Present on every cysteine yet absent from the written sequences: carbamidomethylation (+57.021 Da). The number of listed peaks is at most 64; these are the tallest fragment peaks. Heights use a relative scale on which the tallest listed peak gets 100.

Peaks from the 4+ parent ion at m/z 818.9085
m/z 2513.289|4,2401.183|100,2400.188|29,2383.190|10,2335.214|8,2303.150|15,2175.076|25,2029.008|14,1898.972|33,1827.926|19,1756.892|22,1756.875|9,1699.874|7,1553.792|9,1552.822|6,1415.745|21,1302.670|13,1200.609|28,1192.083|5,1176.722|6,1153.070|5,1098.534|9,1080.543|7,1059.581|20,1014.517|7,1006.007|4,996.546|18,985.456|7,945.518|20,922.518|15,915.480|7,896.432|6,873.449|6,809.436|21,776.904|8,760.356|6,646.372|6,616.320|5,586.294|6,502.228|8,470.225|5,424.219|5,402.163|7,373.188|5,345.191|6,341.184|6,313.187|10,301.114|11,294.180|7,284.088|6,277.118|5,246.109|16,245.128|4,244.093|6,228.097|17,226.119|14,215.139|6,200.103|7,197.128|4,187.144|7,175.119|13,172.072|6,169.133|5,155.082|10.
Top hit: SGTITGNELPGAFEAAGFHLNEHLYNMIIR
Reliability: firm
Alternative assignments: none
Mods: none
Elemental formula: C146H222N40O44S
Mass error: -1.1 ppm
Precursor neutral mass: 3271.605 Da
Residues the ladder does not order: S1-T3, I4-E8, G11-A12, N21-E22, N26-I29
Assigned peaks: 155.082: int(PG); 172.072: int(GN); 175.119: y(1); 187.144: int(TI-CO); 197.128: int(TI-H2O); 200.103: int(AAG); 215.139: int(TI); 226.119: int(PGA); 228.097: b(3)-H2O; 244.093: int(NE); 246.109: b(3); 277.118: int(FE); 301.114: int(GNE); 341.184: b(4)-H2O; 373.188: int(PGAF); 402.163: int(TGNE); 502.228: int(PGAFE); 586.294: y(14)^3; 646.372: y(5); 760.356: b(8); 776.904: y(12)^2; 809.436: y(6); 922.518: y(7); 1006.007: y(17)-NH3^2; 1014.517: y(17)^2; 1059.581: y(8); 1080.543: b(12)-H2O; 1098.534: b(12); 1192.083: y(21)-NH3^2; 1200.609: y(21)^2; 1302.670: y(10); 1415.745: y(11); 1552.822: y(12); 1699.874: y(13); 1756.892: y(14); 1827.926: y(15); 1898.972: y(16); 2175.076: y(18); 2303.150: y(20); 2383.190: y(21)-NH3; 2400.188: y(21); 2513.289: y(22)

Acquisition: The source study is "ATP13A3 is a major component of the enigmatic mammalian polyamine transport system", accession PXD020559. Organism: Cricetulus griseus. Sample details: strain: CHO cells; material: cells; extract: membrane fraction. The sample was digested using trypsin. Spectra were acquired on Q Exactive HF. The peak lists were processed by MaxQuant, which moves fragments of known charge to their 1+ m/z.